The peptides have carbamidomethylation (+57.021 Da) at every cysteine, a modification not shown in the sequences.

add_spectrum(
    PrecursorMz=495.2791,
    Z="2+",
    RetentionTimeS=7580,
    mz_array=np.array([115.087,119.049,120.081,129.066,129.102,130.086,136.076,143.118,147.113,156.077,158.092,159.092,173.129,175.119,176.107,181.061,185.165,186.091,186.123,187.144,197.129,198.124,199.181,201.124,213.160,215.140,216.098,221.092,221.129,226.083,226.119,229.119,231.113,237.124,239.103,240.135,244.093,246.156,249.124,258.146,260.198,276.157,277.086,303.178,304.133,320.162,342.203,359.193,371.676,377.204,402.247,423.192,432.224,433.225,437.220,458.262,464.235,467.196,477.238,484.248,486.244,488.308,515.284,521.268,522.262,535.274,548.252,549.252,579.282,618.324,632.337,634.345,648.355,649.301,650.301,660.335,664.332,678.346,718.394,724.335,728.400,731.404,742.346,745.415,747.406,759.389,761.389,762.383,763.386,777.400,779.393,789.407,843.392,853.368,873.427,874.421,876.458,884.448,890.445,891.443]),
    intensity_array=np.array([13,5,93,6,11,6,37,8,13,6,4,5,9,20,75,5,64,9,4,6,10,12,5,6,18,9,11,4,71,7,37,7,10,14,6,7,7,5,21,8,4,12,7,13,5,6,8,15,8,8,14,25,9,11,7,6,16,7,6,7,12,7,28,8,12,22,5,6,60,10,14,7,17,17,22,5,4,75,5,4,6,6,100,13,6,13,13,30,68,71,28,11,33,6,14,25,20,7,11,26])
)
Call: LVEIASTEK [99%]
Modified residues: none | Molecular formula: C43H76N10O16 | Calculated monoisotopic mass: 988.5441 Da | Backbone bonds with an ion: 7 of 8 | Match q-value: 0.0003 | Species: Mycobacterium tuberculosis | Measured neutral mass: 988.544 Da | Residues whose order the peaks leave open: L1-V2
Peak assignments:
y1	147.113
y2	276.157
y3	377.204
y4	464.235
y5	535.274
y6	648.355
y7	777.400
b2	213.160
b3	342.203
y1-18	129.102
y1-17	130.086
y2-18	258.146
y3-18	359.193
y7-18	759.389
a2	185.165
Probable co-eluting peptide: FTYGVM[Oxidation]EK, charge 2, m/z 495.73; its peaks: b2 249.124, y3 423.192, y4 522.262, y5 579.282, y6 742.346, y7 843.392

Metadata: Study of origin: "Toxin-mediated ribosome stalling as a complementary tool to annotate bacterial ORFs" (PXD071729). The sample comes from Mycobacterium tuberculosis H37Rv. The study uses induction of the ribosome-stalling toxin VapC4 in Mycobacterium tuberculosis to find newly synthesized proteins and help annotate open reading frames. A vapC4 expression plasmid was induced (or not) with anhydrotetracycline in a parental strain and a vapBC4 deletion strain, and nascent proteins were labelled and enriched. Enzyme: trypsin. The experiment used Orbitrap Eclipse as its mass spectrometer.